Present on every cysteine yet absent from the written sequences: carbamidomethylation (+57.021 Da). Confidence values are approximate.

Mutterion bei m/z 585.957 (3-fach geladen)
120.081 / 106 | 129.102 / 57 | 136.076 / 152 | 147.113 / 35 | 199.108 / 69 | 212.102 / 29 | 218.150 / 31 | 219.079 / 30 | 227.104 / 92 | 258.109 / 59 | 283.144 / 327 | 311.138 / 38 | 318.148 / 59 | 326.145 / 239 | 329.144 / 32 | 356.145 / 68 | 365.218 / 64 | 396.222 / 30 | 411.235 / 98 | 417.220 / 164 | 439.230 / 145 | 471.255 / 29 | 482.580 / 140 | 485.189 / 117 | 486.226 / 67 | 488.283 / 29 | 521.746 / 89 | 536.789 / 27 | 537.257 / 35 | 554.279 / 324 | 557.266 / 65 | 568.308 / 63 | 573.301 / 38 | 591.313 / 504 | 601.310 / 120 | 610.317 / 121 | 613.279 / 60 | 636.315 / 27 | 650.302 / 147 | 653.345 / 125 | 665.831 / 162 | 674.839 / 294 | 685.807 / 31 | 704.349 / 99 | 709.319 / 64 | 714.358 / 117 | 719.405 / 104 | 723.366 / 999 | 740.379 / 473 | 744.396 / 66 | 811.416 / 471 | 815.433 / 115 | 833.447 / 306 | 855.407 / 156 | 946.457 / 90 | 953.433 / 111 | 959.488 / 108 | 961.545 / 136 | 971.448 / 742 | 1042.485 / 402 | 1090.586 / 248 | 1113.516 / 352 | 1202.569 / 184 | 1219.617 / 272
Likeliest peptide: FYPEEEKNKPEFAK
Estimated confidence: near certain
Modifications: none | Chemical formula: C82H118N18O25 | Share of listed intensity explained: 48% | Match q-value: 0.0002 | Protein match: Phosphoglycerate kinase (A6XGS2) | Location: 159-172 | Measured neutral mass: 1754.849 Da | Residues the ladder does not order: F1-Y2, P10-E11
Annotated peaks: 147.113 [y(1)], 218.150 [y(2)], 365.218 [y(3)], 591.313 [y(5)], 719.405 [y(6)], 833.447 [y(7)], 961.545 [y(8)], 1090.586 [y(9)], 1219.617 [y(10)], 610.317 [y(10)(2+)], 674.839 [y(11)(2+)], 723.366 [y(12)(2+)], 482.580 [y(12)(3+)], 311.138 [b(2)], 129.102 [y(1)-H2O], 573.301 [y(5)-H2O], 815.433 [y(7)-H2O], 536.789 [y(9)-H2O(2+)], 601.310 [y(10)-H2O(2+)], 665.831 [y(11)-H2O(2+)], 714.358 [y(12)-H2O(2+)], 283.144 [a(2)], 199.108 [int. PE-CO], 227.104 [int. PE], 356.145 [int. PEE], 485.189 [int. PEEE], 613.279 [int. PEEEK], 120.081 [F immonium], 136.076 [Y immonium]
Apparently also in the isolation window: GLM[Oxidation]AAGEAACASVHGANR, charge 3, m/z 586.94; its peaks: 318.148 [b(3)], 417.220 [y(4)], 554.279 [y(5)], 653.345 [y(6)], 740.379 [y(7)], 811.416 [y(8)], 971.448 [y(9)], 1042.485 [y(10)], 1113.516 [y(11)]

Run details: The sample material stems from Polytomella sp. SAG 198.80. Recorded for this sample: strain: SAG 198.80; material: cells; medium: HAP medium with acetate (1 gC/L); time: exponential growth phase. The enzyme used for digestion was trypsin. Instrument | Q Exactive HF.